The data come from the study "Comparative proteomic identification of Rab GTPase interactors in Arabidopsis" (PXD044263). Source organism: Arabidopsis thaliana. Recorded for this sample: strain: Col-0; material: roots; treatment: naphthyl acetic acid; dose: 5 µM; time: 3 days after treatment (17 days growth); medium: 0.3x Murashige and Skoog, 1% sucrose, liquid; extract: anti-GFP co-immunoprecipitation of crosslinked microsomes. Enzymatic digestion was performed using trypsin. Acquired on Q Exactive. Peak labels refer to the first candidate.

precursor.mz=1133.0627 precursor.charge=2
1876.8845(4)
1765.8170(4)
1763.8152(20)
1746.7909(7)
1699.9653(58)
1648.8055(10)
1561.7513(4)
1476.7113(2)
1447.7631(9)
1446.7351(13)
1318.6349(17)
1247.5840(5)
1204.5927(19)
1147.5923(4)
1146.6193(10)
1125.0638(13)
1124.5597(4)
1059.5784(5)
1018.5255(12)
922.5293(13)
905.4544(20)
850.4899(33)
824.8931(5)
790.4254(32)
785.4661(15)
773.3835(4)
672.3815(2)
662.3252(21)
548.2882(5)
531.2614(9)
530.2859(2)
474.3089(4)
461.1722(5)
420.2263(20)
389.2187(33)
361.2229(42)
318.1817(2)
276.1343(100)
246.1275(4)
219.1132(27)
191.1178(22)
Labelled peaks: 420.2263 (y3), 548.2882 (y4), 662.3252 (y5), 790.4254 (y6), 905.4544 (y7), 1018.5255 (y8), 1147.5923 (y9), 1204.5927 (y10), 1318.6349 (y11), 1446.7351 (y12), 1561.7513 (y13), 1648.8055 (y14), 824.8931 (y14++), 1763.8152 (y15), 1876.8845 (y16), 219.1132 (b2), 276.1343 (b3), 389.2187 (b4), 531.2614 (b10++), 1247.5840 (b12), 773.3835 (y6-NH3), 1746.7909 (y15-NH3), 191.1178 (a2), 361.2229 (a4), 1124.5597 (p-NH3++), 318.1817 (FGL internal)
Likeliest peptide: AFGLIDSDKNGEIDKNQC[+57.0215]IK
Estimated probability: 0.99
Mods: carbamidomethylation on C18
Formula: C96H157N27O34S
Calculated monoisotopic mass: 2264.1107 Da
Matched intensity: 72%
Bonds covered: 16 of 19